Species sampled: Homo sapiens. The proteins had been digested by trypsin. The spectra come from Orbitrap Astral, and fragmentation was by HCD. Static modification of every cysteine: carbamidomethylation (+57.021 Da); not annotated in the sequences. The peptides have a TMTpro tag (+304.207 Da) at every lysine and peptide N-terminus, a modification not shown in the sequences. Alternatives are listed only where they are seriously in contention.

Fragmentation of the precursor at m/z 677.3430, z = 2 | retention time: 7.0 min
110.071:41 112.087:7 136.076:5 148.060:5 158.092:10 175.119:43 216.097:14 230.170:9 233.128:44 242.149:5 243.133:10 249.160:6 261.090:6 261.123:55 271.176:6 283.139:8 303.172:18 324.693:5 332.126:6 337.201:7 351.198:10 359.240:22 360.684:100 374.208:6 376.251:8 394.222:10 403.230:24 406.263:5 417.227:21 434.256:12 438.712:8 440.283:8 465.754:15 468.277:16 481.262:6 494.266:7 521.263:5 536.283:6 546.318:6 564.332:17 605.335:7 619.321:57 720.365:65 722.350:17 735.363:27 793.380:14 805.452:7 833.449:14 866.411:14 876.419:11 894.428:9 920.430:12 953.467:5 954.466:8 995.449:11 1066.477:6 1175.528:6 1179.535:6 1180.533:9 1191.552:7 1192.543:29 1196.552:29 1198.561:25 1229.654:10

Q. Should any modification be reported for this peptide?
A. Negative.

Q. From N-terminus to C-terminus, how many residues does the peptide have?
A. Its length is 8 residues.

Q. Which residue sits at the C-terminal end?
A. Arginine, written R.

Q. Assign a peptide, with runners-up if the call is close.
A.
1) EWDMEALR - 99%

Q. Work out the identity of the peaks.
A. 175.119 = y1 | 359.240 = y3 | 619.321 = y5 | 920.430 = y7 | 434.256 = b1 | 735.363 = b3 | 866.411 = b4 | 995.449 = b5 | 1066.477 = b6 | 158.092 = y1-NH3 | 271.176 = y2-NH3 | 406.263 = a1 | 332.126 = MEA internal | 112.087 = imm R-NH3